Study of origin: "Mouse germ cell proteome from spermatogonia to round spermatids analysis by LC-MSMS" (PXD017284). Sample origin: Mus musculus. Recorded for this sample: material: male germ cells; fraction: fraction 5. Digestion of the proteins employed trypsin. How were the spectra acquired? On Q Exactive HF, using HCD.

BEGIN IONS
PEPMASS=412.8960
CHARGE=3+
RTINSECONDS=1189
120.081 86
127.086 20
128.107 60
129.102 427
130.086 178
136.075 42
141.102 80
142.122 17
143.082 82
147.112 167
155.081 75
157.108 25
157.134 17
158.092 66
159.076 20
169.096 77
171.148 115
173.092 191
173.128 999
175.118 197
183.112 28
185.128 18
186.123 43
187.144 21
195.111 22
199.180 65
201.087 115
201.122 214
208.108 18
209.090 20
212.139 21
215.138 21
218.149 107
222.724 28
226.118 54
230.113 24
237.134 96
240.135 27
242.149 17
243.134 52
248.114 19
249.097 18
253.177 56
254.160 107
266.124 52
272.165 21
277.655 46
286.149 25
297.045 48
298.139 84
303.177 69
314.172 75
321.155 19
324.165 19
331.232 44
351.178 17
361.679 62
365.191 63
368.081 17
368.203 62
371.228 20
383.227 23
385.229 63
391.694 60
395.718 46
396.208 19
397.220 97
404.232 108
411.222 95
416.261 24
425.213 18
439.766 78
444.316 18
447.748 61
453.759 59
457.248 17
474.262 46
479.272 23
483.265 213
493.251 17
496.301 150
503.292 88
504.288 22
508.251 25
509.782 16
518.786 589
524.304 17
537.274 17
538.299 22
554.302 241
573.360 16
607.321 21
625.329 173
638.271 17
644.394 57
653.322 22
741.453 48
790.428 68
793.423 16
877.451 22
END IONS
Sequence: SLAASPRPPQGR (prob. 0.95)
Mods: none; Calculated mass: 1235.6735 Da; Bonds covered: 7 of 11; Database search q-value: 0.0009; Protein match: Dolichol-phosphate mannosyltransferase subunit 1 (Dpm1, O70152); Location: 9-20; Protein's organism: Mus musculus; Stretches of unproven order: S1-L2, P6-R7, P9-G11
Ions assigned:
173.128 a2
518.786 y10(2+)
554.302 y5
201.122 b2
483.265 y9(2+)
175.118 y1
404.232 y7(2+)
790.428 y7-17
158.092 y1-17
447.748 y8(2+)
474.262 y9-18(2+)
395.718 y7-17(2+)
277.655 y5(2+)
183.112 b2-18
157.108 y1-18
230.113 internal AAS
479.272 internal RPPQ
877.451 y8-17
537.274 y5-17
457.248 y4
509.782 y10-18(2+)
Apparently also in the isolation window: RPNKPAELIAK (3+), giving y1 147.112, y2 218.149, b2 254.160, y3 331.232, b3 368.203, y4 444.316, b4 496.301, y5 573.360, y6 644.394, y7 741.453